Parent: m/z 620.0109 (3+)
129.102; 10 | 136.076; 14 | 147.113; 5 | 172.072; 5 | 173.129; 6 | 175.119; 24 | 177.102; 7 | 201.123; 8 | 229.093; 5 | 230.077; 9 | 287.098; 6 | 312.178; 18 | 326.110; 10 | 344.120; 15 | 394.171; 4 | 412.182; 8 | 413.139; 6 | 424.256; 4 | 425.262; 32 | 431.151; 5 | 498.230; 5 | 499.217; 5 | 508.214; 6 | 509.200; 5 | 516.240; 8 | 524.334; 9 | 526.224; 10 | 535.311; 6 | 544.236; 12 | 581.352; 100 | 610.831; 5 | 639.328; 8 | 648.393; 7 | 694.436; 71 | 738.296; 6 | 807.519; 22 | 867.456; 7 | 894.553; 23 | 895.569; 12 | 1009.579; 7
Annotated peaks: 129.10 y1-H2O, 147.11 y1, 424.26 b5, 535.31 y5, 648.39 y6
Plausible peptides:
#1 IPAAAISTN[Deamidated]GAELLSTSLK - 0.50
Observed mass: 1857.011 Da

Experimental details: Sample origin: Maribacter sp. MAR_2009_72. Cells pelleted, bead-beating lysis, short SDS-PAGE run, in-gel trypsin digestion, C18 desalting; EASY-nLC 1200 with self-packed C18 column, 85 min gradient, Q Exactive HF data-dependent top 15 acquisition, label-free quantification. Recorded for this sample: strain: MAR_2009_72 (DSM 29384); material: cells; medium: HaHa_100V with 0.3 g/L casamino acids; treatment: galactose; dose: 2 g/L; time: harvest at OD600 0.25. Digested with trypsin. Spectra were acquired by HCD fragmentation; the instrument was Q Exactive HF.